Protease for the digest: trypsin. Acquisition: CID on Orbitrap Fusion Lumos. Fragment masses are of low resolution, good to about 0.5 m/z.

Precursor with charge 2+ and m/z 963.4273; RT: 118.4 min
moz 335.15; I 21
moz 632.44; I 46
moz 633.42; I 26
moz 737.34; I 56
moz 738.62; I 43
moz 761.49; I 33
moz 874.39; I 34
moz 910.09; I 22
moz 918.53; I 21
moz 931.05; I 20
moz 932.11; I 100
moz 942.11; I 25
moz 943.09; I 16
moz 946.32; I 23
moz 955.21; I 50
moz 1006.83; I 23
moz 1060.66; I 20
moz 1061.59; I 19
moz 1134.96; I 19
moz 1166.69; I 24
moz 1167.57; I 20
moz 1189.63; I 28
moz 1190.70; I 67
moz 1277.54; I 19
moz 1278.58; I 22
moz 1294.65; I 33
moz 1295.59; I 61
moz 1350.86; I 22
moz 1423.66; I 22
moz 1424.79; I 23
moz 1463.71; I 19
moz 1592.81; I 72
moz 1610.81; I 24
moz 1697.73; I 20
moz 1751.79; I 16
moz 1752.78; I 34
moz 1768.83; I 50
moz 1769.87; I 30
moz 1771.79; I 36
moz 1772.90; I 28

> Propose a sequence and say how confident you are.
[TMT6plex]-SWEQNWEC[Carbamidomethyl]LEC[Carbamidomethyl]R 0.99

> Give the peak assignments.
335.15 [y2], 632.44 [b3], 737.34 [y5], 874.39 [b5], 1060.66 [b6], 1166.69 [y8], 1167.57 [y8 isotope], 1189.63 [b7], 1277.54 [y9-NH3], 1294.65 [y9], 1423.66 [y10], 1424.79 [y10 isotope], 1751.79 [b11]

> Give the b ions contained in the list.
b3, b5, b6, b7 and b11.